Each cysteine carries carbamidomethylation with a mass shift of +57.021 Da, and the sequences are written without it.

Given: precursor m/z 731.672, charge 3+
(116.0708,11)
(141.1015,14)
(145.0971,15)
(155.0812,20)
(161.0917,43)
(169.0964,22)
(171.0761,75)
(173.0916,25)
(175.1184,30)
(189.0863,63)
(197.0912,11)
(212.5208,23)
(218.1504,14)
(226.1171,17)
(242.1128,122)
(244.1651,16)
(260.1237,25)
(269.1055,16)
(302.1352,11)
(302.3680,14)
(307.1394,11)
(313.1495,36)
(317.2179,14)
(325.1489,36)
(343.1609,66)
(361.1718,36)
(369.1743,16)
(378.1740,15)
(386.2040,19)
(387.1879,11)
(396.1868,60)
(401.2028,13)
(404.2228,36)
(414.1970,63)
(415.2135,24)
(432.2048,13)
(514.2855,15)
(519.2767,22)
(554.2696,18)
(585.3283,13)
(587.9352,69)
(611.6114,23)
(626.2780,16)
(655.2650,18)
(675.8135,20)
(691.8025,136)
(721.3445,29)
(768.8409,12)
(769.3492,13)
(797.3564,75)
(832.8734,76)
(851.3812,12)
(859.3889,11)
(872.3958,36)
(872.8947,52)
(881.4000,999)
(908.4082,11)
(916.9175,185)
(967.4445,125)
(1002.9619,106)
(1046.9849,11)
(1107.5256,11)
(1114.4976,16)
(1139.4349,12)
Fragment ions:
- 175.1184: y1+ +R
- 404.2228: y4+ +TGA
- 721.3445: y7+ +STE
- 1107.5256: y10+ +RTE
- 554.2696: y10++
- 675.8135: y12++ +QD
- 768.8409: y14++ +GE
- 797.3564: y15++ +G
- 832.8734: y16++ +A
- 881.4000: y17++ +P
- 916.9175: y18++ +A
- 967.4445: y19++ +T
- 1002.9619: y20++ +A
- 189.0863: b2+ +TS
- 260.1237: b3+ +A
- 361.1718: b4+ +T
- 432.2048: b5+ +A
- 872.3958: y17-H2O++
- 872.8947: y17-NH3++
- 908.4082: y18-NH3++
- 171.0761: b2-H2O+
- 242.1128: b3-H2O+
- 343.1609: b4-H2O+
- 414.1970: b5-H2O+
- 161.0917: a2+
- 141.1015: int AP-CO
- 145.0971: int AT-CO
- 155.0812: int AT-H2O
- 169.0964: int AP
- 173.0916: int AT
- 226.1171: int PAG
- 769.3492: y14++ 13C
Best hit: TSATAPAGGEQDRTESTETGAR - firm, 99%
Molecular formula: C85H141N29O39
Monoisotopic mass: 2191.9941 Da
Explained intensity: 77%
Bonds covered: 12 of 21
Order not fixed by the main ion series: T1-S2, G9-E10, Q11-D12, R13-E15, S16-E18, T19-A21

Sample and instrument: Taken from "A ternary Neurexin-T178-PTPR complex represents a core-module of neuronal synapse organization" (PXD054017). Species in the dataset: Mus musculus and Rattus norvegicus. Recorded for this sample: material: brain membrane fraction; treatment: none (input membranes); method: Q Exactive HF-X, HCD top25. Digestion enzyme: trypsin. Fragmentation used: HCD.